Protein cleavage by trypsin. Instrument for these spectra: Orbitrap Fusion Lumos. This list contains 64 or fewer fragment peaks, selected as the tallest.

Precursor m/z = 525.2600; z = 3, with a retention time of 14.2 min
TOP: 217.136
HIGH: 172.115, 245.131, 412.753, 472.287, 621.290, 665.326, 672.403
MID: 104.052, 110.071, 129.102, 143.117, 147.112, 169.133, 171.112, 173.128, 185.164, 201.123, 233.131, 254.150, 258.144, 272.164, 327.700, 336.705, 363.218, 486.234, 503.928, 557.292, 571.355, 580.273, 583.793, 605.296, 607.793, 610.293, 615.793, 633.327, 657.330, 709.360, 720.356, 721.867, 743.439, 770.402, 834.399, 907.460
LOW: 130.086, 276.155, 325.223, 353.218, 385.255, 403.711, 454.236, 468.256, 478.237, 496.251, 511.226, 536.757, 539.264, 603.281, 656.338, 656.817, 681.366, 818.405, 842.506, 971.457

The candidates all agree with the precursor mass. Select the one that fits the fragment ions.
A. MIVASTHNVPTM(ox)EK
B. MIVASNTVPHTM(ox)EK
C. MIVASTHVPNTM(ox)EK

Option: A; peptide: MIVASTHNVPTM(ox)EK.

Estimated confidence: 95%
Labelled peaks: 147.11 = y1, 276.16 = y2, 621.29 = y5, 720.36 = y6, 834.40 = y7, 971.46 = y8, 486.23 = y8^2, 536.76 = y9^2, 580.27 = y10^2, 615.79 = y11^2, 665.33 = y12^2, 721.87 = y13^2, 245.13 = b2, 129.10 = y1-H2O, 130.09 = y1-NH3, 258.14 = y2-H2O, 557.29 = y5-CH4SO, 603.28 = y5-H2O, 770.40 = y7-CH4SO, 907.46 = y8-CH4SO, 454.24 = y8-CH4SO^2, 583.79 = y11-CH4SO^2, 633.33 = y12-CH4SO^2, 656.82 = y12-NH3^2, 217.14 = a2, 503.93 = precursor-CH4SO^3, 104.05 = imm(M), 110.07 = imm(H)